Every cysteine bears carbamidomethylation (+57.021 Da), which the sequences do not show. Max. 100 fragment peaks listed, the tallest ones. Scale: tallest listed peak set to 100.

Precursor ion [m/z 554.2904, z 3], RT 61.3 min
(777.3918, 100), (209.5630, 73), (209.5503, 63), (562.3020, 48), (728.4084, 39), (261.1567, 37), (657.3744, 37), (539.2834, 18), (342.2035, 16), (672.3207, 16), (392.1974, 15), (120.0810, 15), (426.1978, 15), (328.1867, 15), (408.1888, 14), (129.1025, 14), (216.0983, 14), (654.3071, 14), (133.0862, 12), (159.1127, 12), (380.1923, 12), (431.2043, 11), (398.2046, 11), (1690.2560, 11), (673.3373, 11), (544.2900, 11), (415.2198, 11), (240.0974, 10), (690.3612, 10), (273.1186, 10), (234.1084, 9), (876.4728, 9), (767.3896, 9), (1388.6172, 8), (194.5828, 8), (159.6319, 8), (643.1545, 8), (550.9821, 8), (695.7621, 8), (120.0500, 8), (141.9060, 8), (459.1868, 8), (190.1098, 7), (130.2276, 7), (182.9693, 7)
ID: EQSVLDLVSQGLMNK
Confidence: 99%
Competing matches: nothing close
PTMs: none; Elemental formula: C70H121N19O25S; Calculated monoisotopic mass: 1659.8502 Da; Mass error: -0.5 ppm; Cleavages seen: 7 of 14; Measured neutral mass: 1659.849 Da; Residues the ladder does not order: E1-D6, G11-L12, N14-K15
Peak labels: 129.1025 = y1-H2O; 240.0974 = b2-H2O; 261.1567 = y2; 273.1186 = internal-SQG; 328.1867 = internal-VLD; 342.2035 = internal-LDL; 380.1923 = y7-H2O++; 392.1974 = y3; 415.2198 = internal-SVLD; 426.1978 = b4-H2O; 539.2834 = b5-H2O; 562.3020 = y5; 654.3071 = b6-H2O; 672.3207 = b6; 673.3373 = y6-NH3; 690.3612 = y6; 767.3896 = b7-H2O; 777.3918 = y7; 876.4728 = y8

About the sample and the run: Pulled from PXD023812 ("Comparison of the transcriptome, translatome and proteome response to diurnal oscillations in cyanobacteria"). Origin (species): Synechocystis sp. PCC 6803 substr. GT-I. Recorded for this sample: strain: PCC 6803 substrain GT-I; material: cells; medium: BG-11; setting: turbidostat photobioreactor, artificial day-night light regime, 7% CO2. For digestion, trypsin was used. Note that the data were acquired on Q Exactive HF with HCD fragmentation.